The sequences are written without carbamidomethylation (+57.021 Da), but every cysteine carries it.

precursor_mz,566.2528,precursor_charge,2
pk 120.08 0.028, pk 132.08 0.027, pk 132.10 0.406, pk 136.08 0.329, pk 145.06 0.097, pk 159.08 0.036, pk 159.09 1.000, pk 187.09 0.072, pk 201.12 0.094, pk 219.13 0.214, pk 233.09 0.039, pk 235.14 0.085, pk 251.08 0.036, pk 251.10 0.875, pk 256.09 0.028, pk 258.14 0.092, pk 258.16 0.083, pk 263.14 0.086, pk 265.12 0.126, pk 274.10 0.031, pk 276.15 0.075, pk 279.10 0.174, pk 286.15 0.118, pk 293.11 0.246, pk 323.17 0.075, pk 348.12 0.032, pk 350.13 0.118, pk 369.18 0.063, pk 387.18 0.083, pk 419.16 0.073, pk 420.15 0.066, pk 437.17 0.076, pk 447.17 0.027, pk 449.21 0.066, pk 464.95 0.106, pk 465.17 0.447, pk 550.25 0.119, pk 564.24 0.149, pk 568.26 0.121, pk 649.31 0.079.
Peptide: DYWVYEGSL
Assignment confidence: confident, 99%
Mods: none
Elemental formula: C54H70N10O17
Monoisotopic mass: 1130.4920 Da
Backbone bonds with an ion: 6 of 8
Protein: Carbonic anhydrase-related protein (CA8, P35219)
Residues: 214-222
Residues whose order the peaks leave open: D1-Y2, Y5-E6
Annotation:
  132.10 y1
  136.08 imm(Y)
  145.06 int. GS
  159.09 imm(W)
  201.12 y2-H2O
  219.13 y2
  235.14 int. VY-CO
  251.10 a2
  256.09 int. EGS-H2O
  258.14 y3-H2O
  258.16 int. WV-CO
  263.14 int. VY
  265.12 int. YE-CO
  274.10 int. EGS
  276.15 y3
  279.10 b2
  286.15 int. WV
  293.11 int. YE
  350.13 int. YEG
  387.18 y4-H2O
  437.17 int. YEGS
  447.17 b3-H2O
  465.17 b3
  550.25 y5-H2O
  564.24 b4
  568.26 y5
  649.31 y6-H2O

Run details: Organism(s): Homo sapiens. Peptide fragmentation: HCD.